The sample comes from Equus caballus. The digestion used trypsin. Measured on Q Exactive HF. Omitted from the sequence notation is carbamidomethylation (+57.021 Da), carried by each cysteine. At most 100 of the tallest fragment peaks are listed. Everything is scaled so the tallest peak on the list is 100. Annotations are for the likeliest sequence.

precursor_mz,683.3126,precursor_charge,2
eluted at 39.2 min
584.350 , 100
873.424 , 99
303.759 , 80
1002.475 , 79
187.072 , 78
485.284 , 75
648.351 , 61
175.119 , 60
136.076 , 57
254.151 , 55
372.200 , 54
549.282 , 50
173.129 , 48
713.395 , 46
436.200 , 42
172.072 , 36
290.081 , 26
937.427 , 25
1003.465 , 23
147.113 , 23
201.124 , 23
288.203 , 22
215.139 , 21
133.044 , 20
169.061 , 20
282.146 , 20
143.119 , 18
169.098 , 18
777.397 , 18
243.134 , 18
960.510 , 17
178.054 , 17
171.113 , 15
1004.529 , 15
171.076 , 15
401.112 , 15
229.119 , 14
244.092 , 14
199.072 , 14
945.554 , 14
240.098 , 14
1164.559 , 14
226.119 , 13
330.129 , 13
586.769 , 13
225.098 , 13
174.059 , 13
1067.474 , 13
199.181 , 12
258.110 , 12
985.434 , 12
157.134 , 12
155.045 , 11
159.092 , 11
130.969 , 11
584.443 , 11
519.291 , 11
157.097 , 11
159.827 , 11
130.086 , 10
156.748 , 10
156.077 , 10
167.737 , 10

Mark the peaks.
133.044 (immonium C(cam)), 169.061 (b2-H2O), 175.119 (y1), 187.072 (b2), 282.146 (b3-H2O), 372.200 (y3-CH4SO), 436.200 (y3), 485.284 (y4-CH4SO), 549.282 (y4), 584.350 (y5-CH4SO), 648.351 (y5), 713.395 (y6-CH4SO), 777.397 (y6), 873.424 (y7-CH4SO), 937.427 (y7), 1002.475 (y8-CH4SO)

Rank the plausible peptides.
EGIECEVINM(+15.99)R - 0.99

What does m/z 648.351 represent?
That's y5 at m/z 648.351, in other words the last 5 residues (VINMR), charge 1+.

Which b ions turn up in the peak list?
b2.